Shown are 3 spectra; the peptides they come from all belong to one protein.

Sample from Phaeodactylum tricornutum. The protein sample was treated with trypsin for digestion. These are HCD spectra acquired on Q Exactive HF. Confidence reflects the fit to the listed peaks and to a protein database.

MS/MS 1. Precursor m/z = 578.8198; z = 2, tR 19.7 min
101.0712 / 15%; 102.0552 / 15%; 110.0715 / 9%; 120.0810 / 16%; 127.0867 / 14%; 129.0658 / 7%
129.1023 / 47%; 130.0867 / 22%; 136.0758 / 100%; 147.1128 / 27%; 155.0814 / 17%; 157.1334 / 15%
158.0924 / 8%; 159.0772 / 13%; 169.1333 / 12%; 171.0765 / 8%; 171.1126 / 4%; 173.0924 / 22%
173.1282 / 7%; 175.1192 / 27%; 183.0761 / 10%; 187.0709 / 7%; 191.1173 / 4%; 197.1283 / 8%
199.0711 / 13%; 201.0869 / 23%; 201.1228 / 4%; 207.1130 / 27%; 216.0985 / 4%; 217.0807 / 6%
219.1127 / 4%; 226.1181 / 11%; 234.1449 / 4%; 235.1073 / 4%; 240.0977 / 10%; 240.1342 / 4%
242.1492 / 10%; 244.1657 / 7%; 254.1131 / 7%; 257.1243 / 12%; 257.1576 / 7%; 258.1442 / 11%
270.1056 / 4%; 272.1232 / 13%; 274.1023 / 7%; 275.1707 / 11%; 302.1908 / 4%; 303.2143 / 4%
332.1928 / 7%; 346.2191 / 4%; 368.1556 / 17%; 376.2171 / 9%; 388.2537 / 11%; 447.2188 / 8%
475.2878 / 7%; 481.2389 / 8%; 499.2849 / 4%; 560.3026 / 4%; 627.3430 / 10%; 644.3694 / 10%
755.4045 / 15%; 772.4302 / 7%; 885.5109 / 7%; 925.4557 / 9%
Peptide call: EAALQQQLQK (high)
Fragment assignments:
mz,ion
147.1128,y(1)
275.1707,y(2)
388.2537,y(3)
644.3694,y(5)
772.4302,y(6)
885.5109,y(7)
201.0869,b(2)
272.1232,b(3)
129.1023,y(1)-H2O
130.0867,y(1)-NH3
257.1576,y(2)-H2O
258.1442,y(2)-NH3
499.2849,y(4)-NH3
627.3430,y(5)-NH3
755.4045,y(6)-NH3
183.0761,b(2)-H2O
254.1131,b(3)-H2O
102.0552,a(1)
173.0924,a(2)
101.0712,immonium Q

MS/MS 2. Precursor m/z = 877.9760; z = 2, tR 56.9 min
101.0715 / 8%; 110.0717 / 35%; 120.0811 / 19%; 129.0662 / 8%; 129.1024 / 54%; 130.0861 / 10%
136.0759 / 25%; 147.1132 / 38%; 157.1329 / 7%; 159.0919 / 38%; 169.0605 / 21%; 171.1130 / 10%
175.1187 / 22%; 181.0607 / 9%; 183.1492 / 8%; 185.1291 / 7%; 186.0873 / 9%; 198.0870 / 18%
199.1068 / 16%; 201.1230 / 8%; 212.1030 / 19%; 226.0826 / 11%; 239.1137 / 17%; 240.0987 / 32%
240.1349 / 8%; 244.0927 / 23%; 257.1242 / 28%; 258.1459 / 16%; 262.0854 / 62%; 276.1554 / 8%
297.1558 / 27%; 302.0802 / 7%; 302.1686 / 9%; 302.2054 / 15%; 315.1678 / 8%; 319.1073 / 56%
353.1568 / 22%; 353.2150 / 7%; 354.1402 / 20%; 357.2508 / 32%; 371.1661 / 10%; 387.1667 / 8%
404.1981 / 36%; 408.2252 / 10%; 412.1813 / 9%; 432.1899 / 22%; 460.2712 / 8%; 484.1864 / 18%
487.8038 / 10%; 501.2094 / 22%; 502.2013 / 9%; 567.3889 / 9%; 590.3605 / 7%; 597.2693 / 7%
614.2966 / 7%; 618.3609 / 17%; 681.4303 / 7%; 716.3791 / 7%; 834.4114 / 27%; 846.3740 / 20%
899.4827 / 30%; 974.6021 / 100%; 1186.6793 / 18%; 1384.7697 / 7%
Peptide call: QQNPTPDPPVNPLPIK (high)
Fragment assignments:
mz,ion
147.1132,y(1)
357.2508,y(3)
567.3889,y(5)
681.4303,y(6)
974.6021,y(9)
487.8038,y(9)(2+)
1186.6793,y(11)
1384.7697,y(13)
257.1242,b(2)
371.1661,b(3)
129.1024,y(1)-H2O
130.0861,y(1)-NH3
239.1137,b(2)-H2O
240.0987,b(2)-NH3
353.1568,b(3)-H2O
354.1402,b(3)-NH3
101.0715,a(1)
408.2252,internal-PPVN
618.3609,internal-PPVNPL

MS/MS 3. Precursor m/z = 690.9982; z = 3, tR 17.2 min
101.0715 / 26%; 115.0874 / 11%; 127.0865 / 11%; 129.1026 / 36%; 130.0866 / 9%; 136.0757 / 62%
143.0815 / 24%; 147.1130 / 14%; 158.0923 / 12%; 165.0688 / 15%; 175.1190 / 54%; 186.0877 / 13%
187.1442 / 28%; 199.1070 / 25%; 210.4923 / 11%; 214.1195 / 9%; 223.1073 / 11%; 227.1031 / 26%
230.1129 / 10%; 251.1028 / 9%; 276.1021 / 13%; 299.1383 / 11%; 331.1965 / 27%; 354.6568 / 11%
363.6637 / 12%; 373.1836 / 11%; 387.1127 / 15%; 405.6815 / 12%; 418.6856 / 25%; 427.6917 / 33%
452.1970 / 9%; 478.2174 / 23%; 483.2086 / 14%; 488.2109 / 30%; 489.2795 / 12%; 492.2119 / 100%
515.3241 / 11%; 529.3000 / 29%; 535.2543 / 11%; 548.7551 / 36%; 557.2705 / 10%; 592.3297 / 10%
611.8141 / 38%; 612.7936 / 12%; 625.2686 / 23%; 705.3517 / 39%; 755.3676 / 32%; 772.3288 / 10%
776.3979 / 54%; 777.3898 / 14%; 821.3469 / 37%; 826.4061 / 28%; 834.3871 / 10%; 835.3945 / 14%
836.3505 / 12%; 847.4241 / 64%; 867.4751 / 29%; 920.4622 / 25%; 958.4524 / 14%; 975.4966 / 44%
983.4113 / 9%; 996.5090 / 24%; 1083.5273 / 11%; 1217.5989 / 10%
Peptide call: TRDDHTQELQAASEVQSR (high)
Fragment assignments:
mz,ion
175.1190,y(1)
489.2795,y(4)
705.3517,y(6)
776.3979,y(7)
847.4241,y(8)
975.4966,y(9)
1217.5989,y(11)
373.1836,b(3)
488.2109,b(4)
625.2686,b(5)
363.6637,b(6)(2+)
427.6917,b(7)(2+)
983.4113,b(8)
492.2119,b(8)(2+)
548.7551,b(9)(2+)
612.7936,b(10)(2+)
158.0923,y(1)-NH3
958.4524,y(9)-NH3
354.6568,b(6)-H2O(2+)
418.6856,b(7)-H2O(2+)
483.2086,b(8)-H2O(2+)
115.0874,internal-AA-CO
143.0815,internal-AA
230.1129,internal-TQ
101.0715,immonium Q

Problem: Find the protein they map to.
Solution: Uncharacterized protein (PTTT1_LOCUS34342, A0A8J9TRV5).

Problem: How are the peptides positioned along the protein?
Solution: QQNPTPDPPVNPLPIK (10-25), EAALQQQLQK (397-406), TRDDHTQELQAASEVQSR (418-435).

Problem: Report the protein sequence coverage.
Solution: Residue count: 44 covered of 713 total (6%).